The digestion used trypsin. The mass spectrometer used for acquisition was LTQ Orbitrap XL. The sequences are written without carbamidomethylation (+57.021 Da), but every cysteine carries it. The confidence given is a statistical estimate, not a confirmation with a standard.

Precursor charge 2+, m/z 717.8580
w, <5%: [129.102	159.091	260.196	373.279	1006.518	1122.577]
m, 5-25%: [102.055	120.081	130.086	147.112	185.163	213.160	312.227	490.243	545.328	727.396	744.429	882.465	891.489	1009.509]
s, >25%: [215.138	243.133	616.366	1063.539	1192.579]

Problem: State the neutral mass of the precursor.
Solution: 1433.701 Da, i.e. (m/z − 1.00728) × 2.

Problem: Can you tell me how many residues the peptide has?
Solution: 13 amino acid residues.

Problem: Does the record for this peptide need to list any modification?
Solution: None to report.

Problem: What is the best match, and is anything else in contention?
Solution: LEEGDFQAGDLIK 0.99

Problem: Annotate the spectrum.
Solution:
  102.055 imm E
  120.081 imm F
  129.102 y1-H2O
  130.086 y1-NH3
  147.112 y1
  215.138 a2
  243.133 b2
  260.196 y2
  373.279 y3
  545.328 y5
  616.366 y6
  727.396 y7-NH3
  744.429 y7
  891.489 y8
  1006.518 y9
  1063.539 y10
  1192.579 y11

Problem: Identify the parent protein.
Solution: Large ribosomal subunit protein uL3 (rplC, Q88QN5), residues 85 to 97.

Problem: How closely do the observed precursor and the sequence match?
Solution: Calc. m/z 717.8592, error -1.7 ppm.

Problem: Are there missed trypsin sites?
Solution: There are none.